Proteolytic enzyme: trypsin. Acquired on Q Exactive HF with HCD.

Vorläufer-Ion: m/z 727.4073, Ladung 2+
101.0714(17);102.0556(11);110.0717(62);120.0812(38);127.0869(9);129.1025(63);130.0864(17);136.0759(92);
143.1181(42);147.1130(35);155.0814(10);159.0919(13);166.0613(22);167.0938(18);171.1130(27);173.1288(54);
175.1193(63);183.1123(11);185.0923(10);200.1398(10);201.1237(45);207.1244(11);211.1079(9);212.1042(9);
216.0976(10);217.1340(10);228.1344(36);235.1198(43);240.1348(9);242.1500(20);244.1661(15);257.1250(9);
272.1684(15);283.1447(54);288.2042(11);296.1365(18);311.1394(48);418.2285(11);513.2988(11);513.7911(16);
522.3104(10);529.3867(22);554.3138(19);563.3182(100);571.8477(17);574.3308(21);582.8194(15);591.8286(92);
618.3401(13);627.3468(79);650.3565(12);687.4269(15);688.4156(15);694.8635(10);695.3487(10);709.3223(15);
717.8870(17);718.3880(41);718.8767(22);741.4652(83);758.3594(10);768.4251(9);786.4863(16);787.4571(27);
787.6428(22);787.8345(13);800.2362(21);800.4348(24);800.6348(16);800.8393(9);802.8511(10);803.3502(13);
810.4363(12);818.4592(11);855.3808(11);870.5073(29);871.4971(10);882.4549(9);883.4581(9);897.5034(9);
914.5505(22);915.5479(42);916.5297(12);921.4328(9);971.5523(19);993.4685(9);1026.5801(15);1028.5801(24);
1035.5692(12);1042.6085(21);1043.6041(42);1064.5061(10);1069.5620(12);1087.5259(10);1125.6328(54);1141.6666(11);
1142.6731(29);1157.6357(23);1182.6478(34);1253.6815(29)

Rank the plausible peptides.
1. SLAGPGTEPDKILR (prob. 0.99)

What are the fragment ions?
y10^2+ 563.3182
y11^2+ 591.8286
y6 741.4652
y12^2+ 627.3468
y1 175.1193
y10 1125.6328
a2 173.1288
b2 201.1237
y11 1182.6478
y12 1253.6815
y7 870.5073
y9 1028.5801
y4 529.3867
internal LAG 242.1500
y8 971.5523
y10-H2O^2+ 554.3138
y11-H2O^2+ 582.8194
a3 244.1661
y12-H2O^2+ 618.3401
b2-H2O 183.1123
y2 288.2042
immonium E 102.0556
internal GPG 212.1042